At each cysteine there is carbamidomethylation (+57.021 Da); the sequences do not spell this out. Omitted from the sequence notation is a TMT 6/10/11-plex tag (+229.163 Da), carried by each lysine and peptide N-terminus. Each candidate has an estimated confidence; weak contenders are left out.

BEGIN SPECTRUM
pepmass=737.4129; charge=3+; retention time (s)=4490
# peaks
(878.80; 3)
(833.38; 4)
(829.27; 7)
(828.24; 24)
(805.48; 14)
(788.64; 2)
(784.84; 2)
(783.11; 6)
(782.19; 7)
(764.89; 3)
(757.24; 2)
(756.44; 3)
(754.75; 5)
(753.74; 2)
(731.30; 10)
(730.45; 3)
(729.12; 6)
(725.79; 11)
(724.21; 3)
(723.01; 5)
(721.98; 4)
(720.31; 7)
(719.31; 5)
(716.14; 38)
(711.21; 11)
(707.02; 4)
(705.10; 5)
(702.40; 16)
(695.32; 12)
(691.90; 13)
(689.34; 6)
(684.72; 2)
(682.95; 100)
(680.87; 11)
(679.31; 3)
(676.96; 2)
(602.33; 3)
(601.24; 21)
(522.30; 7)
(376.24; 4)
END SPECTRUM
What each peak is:
376.24: y1 +K
601.24: y3 +PQ
702.40: y4 +T
691.90: y11^2
828.24: b6
805.48: b14^2
682.95: y11-H2O^2
711.21: b5-H2O
731.30: p-H2O^3
602.33: y3+i
829.27: b6+i
Candidate: DEALAVPAGNPLMTPQK [high]
Explained intensity: 56%
Source protein: Dedicator of cytokinesis protein 9 (Dock9, Q8BIK4)
Measured neutral mass: 2209.217 Da
Order taken from the database: D1-V6, P7-M13, P15-Q16

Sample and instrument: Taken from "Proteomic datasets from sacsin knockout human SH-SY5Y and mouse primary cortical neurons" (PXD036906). Organism(s): Mus musculus. Cleaved with trypsin. The fragments were produced by CID. MS2 resolution: low (0.5 m/z tolerance).